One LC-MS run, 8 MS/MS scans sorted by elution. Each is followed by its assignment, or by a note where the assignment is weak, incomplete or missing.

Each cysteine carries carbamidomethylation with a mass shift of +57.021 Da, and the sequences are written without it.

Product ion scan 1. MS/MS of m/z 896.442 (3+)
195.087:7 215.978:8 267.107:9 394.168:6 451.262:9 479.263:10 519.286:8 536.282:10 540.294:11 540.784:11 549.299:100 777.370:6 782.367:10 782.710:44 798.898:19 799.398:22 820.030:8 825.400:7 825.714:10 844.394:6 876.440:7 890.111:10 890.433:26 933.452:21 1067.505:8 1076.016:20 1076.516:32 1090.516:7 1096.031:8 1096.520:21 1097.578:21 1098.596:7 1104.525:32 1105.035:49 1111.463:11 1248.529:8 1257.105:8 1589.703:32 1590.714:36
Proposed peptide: IVEHGPTSPGDNGAAADPNREQAARR isolated at M+1
Est. probability: 60%
Could also be: n/a
Peak assignments: 195.087 (HG internal); 267.107 (EH internal); 479.263 (b4); 536.282 (b5); 540.294 (y9-H2O(2+)); 540.784 (y9-NH3(2+)); 549.299 (y9(2+)); 798.898 (y15(2+)); 799.398 (y15(2+) 13C); 890.111 (prec-H2O(3+)); 890.433 (prec-NH3(3+)); 933.452 (y18(2+)); 1067.505 (y21-NH3(2+)); 1076.016 (y21(2+)); 1076.516 (y21(2+) 13C); 1090.516 (b11); 1097.578 (y9); 1104.525 (y22(2+)); 1105.035 (y22(2+) 13C); 1589.703 (b17); 1590.714 (b17 13C)

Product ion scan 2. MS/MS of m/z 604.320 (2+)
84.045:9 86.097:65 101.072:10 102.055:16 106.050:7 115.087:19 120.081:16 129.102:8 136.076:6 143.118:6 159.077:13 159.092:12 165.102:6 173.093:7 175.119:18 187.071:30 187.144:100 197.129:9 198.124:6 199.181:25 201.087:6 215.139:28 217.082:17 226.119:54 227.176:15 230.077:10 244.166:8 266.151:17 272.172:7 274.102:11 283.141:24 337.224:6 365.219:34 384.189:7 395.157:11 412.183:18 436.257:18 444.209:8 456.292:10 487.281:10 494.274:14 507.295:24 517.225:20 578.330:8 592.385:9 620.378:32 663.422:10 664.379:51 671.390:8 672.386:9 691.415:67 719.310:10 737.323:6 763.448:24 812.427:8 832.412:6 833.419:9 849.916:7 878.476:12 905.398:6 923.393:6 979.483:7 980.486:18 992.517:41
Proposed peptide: PPAVAALAPQGES
Est. probability: 99%
Could also be: n/a
Peak assignments: 84.045 (E-H2O immonium); 86.097 (L/I immonium); 101.072 (Q immonium); 102.055 (E immonium); 106.050 (y1); 217.082 (y2-H2O); 266.151 (b3); 274.102 (y3-H2O); 283.141 (PQG internal); 337.224 (a4); 365.219 (b4); 412.183 (PQGE internal); 436.257 (b5); 507.295 (b6); 517.225 (y5); 592.385 (a7); 620.378 (b7); 663.422 (a8); 691.415 (b8)

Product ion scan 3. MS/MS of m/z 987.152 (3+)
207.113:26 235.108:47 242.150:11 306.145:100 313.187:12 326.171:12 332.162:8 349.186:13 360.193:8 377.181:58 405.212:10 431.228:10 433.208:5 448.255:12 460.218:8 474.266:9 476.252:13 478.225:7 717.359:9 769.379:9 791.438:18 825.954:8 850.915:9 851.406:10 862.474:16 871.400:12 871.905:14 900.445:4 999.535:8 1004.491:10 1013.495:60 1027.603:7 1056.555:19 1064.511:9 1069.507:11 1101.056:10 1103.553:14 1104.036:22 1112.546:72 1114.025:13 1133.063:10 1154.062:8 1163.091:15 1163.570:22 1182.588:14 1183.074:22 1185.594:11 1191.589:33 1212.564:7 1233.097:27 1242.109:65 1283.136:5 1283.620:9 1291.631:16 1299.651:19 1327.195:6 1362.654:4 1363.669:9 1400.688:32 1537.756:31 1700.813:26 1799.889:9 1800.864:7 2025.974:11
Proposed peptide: AYAAVTGTPTPEVYHTNEGHAGFLGLER isolated at M+1
Est. probability: 99%
Could also be: n/a
Peak assignments: 207.113 (a2); 235.108 (b2); 242.150 (AAV internal); 306.145 (b3); 326.171 (PEV internal); 349.186 (a4); 377.181 (b4); 405.212 (YAAV internal); 448.255 (a5); 474.266 (y4); 476.252 (b5); 717.359 (b8-H2O); 769.379 (y14(2+)); 791.438 (y7); 850.915 (y15(2+)); 862.474 (y8); 900.445 (y16(2+)); 999.535 (y9); 1004.491 (y18-H2O(2+)); 1013.495 (y18(2+)); 1056.555 (y10); 1103.553 (y20-H2O(2+)); 1104.036 (y20-NH3(2+)); 1112.546 (y20(2+)); 1154.062 (y21-H2O(2+)); 1182.588 (y22-H2O(2+)); 1183.074 (y22-NH3(2+)); 1185.594 (y11); 1191.589 (y22(2+)); 1233.097 (y23-H2O(2+)); 1242.109 (y23(2+)); 1283.136 (y24-NH3(2+)); 1291.631 (y24(2+)); 1299.651 (y12); 1362.654 (y26(2+)); 1400.688 (y13); 1537.756 (y14); 1700.813 (y15); 1799.889 (y16); 2025.974 (y18)

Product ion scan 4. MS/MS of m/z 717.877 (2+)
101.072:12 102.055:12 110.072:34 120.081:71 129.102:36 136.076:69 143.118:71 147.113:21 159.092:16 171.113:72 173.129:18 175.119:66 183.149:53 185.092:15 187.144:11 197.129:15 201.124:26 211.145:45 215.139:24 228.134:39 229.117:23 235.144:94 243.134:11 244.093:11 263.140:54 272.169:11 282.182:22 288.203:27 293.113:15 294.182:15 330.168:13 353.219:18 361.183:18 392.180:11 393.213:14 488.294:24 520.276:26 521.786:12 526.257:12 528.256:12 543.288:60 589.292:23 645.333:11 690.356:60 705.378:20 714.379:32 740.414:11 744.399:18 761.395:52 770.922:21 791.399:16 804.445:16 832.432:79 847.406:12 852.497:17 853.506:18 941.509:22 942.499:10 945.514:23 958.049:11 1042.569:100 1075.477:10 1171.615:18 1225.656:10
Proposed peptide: VYEPLAAFPAAER isolated at M+1
Est. probability: 99%
Could also be: n/a
Peak assignments: 102.055 (E immonium); 120.081 (F immonium); 136.076 (Y immonium); 175.119 (y1); 183.149 (PL-CO internal); 211.145 (PL internal); 235.144 (a2); 263.140 (b2); 282.182 (PLA internal); 293.113 (YE internal); 353.219 (PLAA internal); 392.180 (b3); 521.786 (y10(2+)); 526.257 (y5-NH3); 543.288 (y5); 690.356 (y6); 744.399 (b7); 761.395 (y7); 832.432 (y8); 945.514 (y9); 1042.569 (y10); 1171.615 (y11)

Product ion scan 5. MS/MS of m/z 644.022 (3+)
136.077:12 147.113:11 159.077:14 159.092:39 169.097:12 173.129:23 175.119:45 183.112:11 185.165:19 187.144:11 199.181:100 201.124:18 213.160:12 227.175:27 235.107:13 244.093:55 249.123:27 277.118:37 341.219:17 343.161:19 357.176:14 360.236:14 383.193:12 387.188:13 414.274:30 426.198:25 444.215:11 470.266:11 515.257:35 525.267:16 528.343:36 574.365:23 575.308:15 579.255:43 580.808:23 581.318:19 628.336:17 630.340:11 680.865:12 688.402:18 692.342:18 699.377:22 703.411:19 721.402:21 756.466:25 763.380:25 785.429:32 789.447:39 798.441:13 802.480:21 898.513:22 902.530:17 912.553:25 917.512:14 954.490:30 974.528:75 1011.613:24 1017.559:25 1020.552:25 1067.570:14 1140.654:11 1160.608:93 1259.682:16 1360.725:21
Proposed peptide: LIDQVTVWGDVETIGKR isolated at M+1
Est. probability: 99%
Could also be: n/a
Peak assignments: 159.092 (W immonium); 175.119 (y1); 199.181 (a2); 227.175 (b2); 343.161 (DQV internal); 357.176 (IDQ internal); 360.236 (y3); 470.266 (b4); 574.365 (y5); 580.808 (y10(2+)); 630.340 (y11(2+)); 680.865 (y12(2+)); 703.411 (y6); 785.429 (y14-H2O(2+)); 802.480 (y7); 917.512 (y8); 974.528 (y9); 1160.608 (y10); 1259.682 (y11); 1360.725 (y12)

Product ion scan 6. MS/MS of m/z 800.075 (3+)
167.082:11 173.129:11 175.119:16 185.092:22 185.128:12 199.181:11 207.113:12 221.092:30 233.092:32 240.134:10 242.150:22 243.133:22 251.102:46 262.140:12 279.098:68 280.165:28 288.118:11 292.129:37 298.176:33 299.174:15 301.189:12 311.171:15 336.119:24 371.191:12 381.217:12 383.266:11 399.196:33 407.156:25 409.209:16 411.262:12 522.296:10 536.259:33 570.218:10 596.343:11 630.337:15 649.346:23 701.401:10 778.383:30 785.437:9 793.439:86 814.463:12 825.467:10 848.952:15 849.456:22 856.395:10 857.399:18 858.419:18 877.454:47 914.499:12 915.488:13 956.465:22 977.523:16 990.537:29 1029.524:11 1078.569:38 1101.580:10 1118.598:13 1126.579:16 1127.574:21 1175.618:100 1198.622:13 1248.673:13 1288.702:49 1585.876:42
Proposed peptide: YDYGALEPSIIGQIVELHHDK isolated at M+1
Est. probability: 99%
Could also be: n/a
Peak assignments: 167.082 (PS-H2O internal); 185.092 (PS internal); 185.128 (AL internal); 221.092 (YG internal); 242.150 (QI internal); 243.133 (LE internal); 251.102 (a2); 262.140 (y2); 279.098 (b2); 280.165 (PSI-H2O internal); 292.129 (YGA internal); 298.176 (PSI internal); 299.174 (IGQ internal); 336.119 (DYG internal); 371.191 (GALE internal); 399.196 (y3); 407.156 (DYGA internal); 411.262 (PSII internal); 536.259 (y4); 570.218 (b5); 596.343 (PSIIGQ internal); 649.346 (y5); 701.401 (y12(2+)); 778.383 (y6); 793.439 (y14(2+)); 848.952 (y15-H2O(2+)); 849.456 (y15-H2O(2+) 13C); 877.454 (y7); 914.499 (y16(2+)); 990.537 (y8); 1101.580 (y9-NH3); 1118.598 (y9); 1175.618 (y10); 1288.702 (y11); 1585.876 (y14)

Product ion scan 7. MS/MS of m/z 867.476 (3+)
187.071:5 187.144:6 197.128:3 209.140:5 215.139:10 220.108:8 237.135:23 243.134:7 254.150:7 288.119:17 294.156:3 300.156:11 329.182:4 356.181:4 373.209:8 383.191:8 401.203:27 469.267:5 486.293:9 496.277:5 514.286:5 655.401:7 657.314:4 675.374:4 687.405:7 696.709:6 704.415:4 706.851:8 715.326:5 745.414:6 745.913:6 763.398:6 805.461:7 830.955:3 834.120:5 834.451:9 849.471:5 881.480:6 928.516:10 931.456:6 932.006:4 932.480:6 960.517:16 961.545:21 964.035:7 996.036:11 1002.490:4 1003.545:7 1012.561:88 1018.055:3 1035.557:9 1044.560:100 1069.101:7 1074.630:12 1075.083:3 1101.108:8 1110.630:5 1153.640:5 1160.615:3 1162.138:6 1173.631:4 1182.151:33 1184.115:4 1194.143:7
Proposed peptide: VHGSALFERGETQILGVTTLAMLR isolated at M+1
Est. probability: 90%
Could also be: n/a
Peak assignments: 209.140 (a2); 237.135 (b2); 288.119 (GET internal); 294.156 (b3); 329.182 (GSAL internal); 704.415 (y6); 706.851 (b13(2+)); 763.398 (b14(2+)); 805.461 (y7); 834.120 (y23(3+)); 834.451 (y23(3+) 13C); 961.545 (y9); 1018.055 (y18(2+)); 1074.630 (y10); 1101.108 (y20-H2O(2+)); 1153.640 (y21(2+)); 1173.631 (y22-NH3(2+)); 1182.151 (y22(2+))

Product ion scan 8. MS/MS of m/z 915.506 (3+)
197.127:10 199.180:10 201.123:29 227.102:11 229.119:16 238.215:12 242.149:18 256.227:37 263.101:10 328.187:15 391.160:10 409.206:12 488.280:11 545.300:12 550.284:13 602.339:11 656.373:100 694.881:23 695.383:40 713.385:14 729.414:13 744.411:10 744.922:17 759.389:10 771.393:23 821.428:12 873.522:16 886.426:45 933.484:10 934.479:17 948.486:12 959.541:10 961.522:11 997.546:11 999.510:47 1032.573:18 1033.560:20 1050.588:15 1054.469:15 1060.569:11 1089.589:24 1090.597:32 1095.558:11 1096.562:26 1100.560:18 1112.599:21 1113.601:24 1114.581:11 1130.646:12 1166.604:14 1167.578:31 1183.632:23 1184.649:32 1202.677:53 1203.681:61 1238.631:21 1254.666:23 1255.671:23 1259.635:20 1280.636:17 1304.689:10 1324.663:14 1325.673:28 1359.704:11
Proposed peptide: SPGPPLLVDGVGLWVAALLDDPAELAR isolated at M+3
Est. probability: 90%
Could also be: n/a
Peak assignments: 242.149 (VAA internal); 328.187 (LVD internal); 488.280 (y4); 656.373 (y6); 771.393 (y7); 886.426 (y8); 999.510 (y9); 1032.573 (b11); 1089.589 (b12); 1090.597 (b12 13C); 1095.558 (y10-NH3); 1096.562 (y10-NH3 13C); 1112.599 (y10); 1113.601 (y10 13C); 1166.604 (y11-NH3); 1183.632 (y11); 1202.677 (b13); 1203.681 (b13 13C); 1254.666 (y12); 1255.671 (y12 13C)

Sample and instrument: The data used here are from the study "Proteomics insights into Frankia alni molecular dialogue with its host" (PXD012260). Source species: Frankia alni ACN14a. Enzyme: trypsin. The instrument used was Q Exactive.